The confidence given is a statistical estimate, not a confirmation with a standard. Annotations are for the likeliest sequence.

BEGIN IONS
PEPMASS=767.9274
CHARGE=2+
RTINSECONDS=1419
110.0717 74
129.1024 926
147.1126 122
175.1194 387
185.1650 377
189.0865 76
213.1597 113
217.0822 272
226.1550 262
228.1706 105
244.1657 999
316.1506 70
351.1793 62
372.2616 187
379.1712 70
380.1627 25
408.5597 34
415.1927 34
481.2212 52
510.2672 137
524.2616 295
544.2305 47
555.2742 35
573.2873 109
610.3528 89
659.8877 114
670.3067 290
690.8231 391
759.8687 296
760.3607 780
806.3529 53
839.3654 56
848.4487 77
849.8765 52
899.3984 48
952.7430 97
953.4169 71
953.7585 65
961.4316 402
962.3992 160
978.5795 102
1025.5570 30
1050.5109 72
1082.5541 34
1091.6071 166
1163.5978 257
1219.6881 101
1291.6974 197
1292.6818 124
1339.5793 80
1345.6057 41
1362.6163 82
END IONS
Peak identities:
244.17,y2
129.10,y1-H2O
217.08,b2
226.16,y2-H2O
1163.60,b10
1291.70,b11
372.26,y3
1091.61,y9
147.11,y1
659.89,y11++
573.29,b5
1219.69,y10
610.35,y10++
189.09,a2
1050.51,b9
316.15,b3
555.27,b5-H2O
Proposed sequence: SEVKESKDFIKPK
Chance of being right: 0.99
Could also be: none
PTMs: none | Error: -0.0 ppm | Share of listed intensity explained: 44% | Bonds covered: 8 of 12 | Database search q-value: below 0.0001 | Species: Mus musculus | Neutral mass: 1533.840 Da

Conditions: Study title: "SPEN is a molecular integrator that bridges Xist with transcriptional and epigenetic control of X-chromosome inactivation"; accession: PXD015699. The origin of the sample is Mus musculus. Sample details: material: nuclear extract; extract: GFP-trap immunoprecipitate. Protein cleavage by trypsin. How were the spectra acquired? On Q Exactive HF-X, using HCD.